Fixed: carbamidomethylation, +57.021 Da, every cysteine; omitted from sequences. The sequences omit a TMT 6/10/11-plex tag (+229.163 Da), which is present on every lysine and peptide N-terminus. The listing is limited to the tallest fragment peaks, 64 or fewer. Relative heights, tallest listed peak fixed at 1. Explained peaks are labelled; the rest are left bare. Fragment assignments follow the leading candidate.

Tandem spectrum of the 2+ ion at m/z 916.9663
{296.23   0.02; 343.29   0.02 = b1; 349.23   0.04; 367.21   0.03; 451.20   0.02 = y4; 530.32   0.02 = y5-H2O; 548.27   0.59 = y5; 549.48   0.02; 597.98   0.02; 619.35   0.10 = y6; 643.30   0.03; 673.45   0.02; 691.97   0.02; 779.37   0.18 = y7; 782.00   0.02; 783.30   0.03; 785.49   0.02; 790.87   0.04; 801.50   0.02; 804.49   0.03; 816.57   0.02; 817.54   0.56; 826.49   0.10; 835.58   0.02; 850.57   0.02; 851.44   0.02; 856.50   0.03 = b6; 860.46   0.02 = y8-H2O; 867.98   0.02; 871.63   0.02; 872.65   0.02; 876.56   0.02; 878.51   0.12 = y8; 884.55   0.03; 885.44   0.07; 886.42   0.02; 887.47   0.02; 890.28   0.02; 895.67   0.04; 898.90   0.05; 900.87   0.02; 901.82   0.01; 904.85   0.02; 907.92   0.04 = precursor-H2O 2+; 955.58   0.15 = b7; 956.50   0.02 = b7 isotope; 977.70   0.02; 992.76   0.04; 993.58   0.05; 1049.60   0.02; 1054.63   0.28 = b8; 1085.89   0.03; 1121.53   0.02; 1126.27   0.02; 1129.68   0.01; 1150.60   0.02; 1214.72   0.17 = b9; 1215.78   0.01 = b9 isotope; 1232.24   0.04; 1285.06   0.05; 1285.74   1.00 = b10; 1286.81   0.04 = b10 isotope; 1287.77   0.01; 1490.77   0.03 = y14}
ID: LPADTEVVCAPPTAY - almost certain
Calculated mass: 1831.9229 Da
Precursor error: -2.6 ppm
Share of listed intensity explained: 62%
Bond coverage: 7 of 14
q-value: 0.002
Neutral mass: 1831.918 Da
Peptide ends: one end was not made by the enzyme
Stretches of unproven order: P2-E6, P12-Y15

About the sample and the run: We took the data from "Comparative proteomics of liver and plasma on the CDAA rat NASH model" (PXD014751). The sample was taken from Rattus norvegicus. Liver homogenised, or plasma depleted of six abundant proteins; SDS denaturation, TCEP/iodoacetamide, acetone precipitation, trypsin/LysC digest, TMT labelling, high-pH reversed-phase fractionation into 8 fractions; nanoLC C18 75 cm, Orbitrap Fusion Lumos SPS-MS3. Digestion: trypsin. The measurements used Orbitrap Fusion Lumos as the mass spectrometer and CID for fragmentation. Fragments were measured at unit resolution, so match them within 0.5 m/z.